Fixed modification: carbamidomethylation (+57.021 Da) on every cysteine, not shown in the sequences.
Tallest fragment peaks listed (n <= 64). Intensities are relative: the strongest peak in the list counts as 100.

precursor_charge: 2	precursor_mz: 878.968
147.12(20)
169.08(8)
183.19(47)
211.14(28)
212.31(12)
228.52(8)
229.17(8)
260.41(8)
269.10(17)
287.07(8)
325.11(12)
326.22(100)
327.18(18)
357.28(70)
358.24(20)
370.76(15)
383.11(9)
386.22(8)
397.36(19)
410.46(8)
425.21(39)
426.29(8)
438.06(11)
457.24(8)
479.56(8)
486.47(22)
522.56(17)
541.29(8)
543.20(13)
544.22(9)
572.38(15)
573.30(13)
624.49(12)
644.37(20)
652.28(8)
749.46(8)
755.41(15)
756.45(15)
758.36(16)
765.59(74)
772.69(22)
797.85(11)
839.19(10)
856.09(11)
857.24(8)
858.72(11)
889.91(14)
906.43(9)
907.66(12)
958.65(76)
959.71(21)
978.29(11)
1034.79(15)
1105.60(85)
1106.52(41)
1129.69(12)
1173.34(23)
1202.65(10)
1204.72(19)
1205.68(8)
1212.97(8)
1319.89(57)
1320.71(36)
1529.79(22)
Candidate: GGIPIDVFWQTGEPLK (confidence 0.99)
Bond coverage: 13 of 15
Protein match: NADPH-dependent 7-cyano-7-deazaguanine reductase (queF, A9W6G8)
Organism: Methylorubrum extorquens
Residues whose order the peaks leave open: G1-I3
Peaks accounted for:
mz,ion
147.12,y1
260.41,y2
325.11,b4
357.28,y3
358.24,y3 iso1
410.46,a5
486.47,y4
543.20,y5
624.49,a7
644.37,y6
652.28,b7
755.41,y7-NH3
765.59,y13 2+
772.69,y7
958.65,y8
959.71,y8 iso1
1105.60,y9
1106.52,y9 iso1
1204.72,y10
1205.68,y10 iso1
1319.89,y11
1320.71,y11 iso1
1529.79,y13

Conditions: Sampled organism(s): Methylorubrum extorquens PA1. Recorded for this sample: strain: PA1; material: bacterial cells. The sample was digested using trypsin. The measurements used Orbitrap Fusion as the mass spectrometer and HCD for fragmentation. Low-resolution MS/MS; allow 0.5 m/z on fragment masses.